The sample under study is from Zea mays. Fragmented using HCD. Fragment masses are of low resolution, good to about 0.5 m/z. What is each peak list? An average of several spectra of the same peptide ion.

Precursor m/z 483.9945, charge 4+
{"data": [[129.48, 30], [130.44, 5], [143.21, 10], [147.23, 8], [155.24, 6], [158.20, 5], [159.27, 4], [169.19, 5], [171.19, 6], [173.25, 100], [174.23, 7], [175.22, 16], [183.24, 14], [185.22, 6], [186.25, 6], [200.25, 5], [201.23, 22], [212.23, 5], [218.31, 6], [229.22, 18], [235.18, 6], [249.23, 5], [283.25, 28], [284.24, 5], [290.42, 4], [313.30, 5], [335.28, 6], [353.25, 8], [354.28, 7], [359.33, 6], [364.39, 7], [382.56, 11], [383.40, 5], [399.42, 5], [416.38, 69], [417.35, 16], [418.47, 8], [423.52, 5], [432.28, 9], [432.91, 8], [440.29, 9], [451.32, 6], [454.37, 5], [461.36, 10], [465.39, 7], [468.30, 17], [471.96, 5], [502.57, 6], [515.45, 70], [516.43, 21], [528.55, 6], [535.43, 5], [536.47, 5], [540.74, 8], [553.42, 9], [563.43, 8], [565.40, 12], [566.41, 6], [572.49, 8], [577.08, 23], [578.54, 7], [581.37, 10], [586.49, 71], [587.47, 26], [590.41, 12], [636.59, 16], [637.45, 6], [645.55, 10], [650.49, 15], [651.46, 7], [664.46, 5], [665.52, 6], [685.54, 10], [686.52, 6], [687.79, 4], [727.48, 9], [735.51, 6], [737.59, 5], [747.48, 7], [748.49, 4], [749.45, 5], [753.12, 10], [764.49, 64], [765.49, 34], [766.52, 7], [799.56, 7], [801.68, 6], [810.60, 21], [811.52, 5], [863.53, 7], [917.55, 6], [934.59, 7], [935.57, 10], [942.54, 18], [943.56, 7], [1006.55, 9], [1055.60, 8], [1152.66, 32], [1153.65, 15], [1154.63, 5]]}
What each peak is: 173.25 a2, 764.49 b7-NH3, 1152.66 y11, 577.08 y11²⁺, 201.23 b2, 810.60 y15²⁺, 942.54 y9, 636.59 y12-H2O²⁺, 1153.65 y11+i, 183.24 b2-H2O, 590.41 y5, 645.55 y12²⁺, 461.36 y4, 753.12 y14²⁺, 727.48 y6, 540.74 y15³⁺, 147.23 y1, 1055.60 y10, 943.56 y9+i, 528.55 y10²⁺, 218.31 y2, 200.25 y2-H2O, 471.96 y9²⁺
Candidates, best first:
#1 TVIDSQHPLGSAHEGWAK - 99%
Modifications: none | Formula: C85H129N25O27 | Calculated monoisotopic mass: 1931.9490 Da | Intensity explained: 34% | Order not shown by the fragments: T1-V2, S5-Q6, G10-A12, G15-W16